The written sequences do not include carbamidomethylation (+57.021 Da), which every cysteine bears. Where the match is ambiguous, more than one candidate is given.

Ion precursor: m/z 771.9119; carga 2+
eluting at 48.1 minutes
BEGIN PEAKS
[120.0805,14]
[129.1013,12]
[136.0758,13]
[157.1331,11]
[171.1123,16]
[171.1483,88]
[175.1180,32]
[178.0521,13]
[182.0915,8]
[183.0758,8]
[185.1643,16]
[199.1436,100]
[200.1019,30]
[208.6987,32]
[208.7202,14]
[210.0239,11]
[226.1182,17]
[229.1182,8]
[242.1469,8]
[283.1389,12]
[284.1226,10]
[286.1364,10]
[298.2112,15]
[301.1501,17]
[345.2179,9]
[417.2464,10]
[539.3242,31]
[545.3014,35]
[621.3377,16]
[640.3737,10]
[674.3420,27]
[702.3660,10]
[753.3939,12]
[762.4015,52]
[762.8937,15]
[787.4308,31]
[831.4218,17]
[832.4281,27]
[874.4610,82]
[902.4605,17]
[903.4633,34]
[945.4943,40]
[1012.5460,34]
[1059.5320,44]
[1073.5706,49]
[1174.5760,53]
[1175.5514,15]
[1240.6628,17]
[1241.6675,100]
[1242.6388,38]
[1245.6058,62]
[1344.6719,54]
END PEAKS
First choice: VVVADNASLEGALER (99%)
Modifications: none | Calculated mass: 1541.8049 Da | Precursor error: +2.8 ppm | Intensity explained: 50% | Backbone bonds with an ion: 11 of 14 | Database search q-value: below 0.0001 | Precursor neutral mass: 1541.809 Da
Annotated peaks: 175.1180 y1 | 417.2464 y3 | 545.3014 y5 | 674.3420 y6 | 787.4308 y7 | 874.4610 y8 | 945.4943 y9 | 1059.5320 y10 | 1174.5760 y11 | 1245.6058 y12 | 1344.6719 y13 | 199.1436 b2 | 298.2112 b3 | 171.1483 a2 | 762.8937 precursor-H2O²⁺ | 171.1123 internal-VA | 242.1469 internal-GAL | 286.1364 internal-VAD

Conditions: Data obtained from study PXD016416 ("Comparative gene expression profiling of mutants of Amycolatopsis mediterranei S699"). Species of origin: Amycolatopsis mediterranei S699. Conditions of this sample: material: cells. Proteolysis was carried out with trypsin. Spectra from Q Exactive.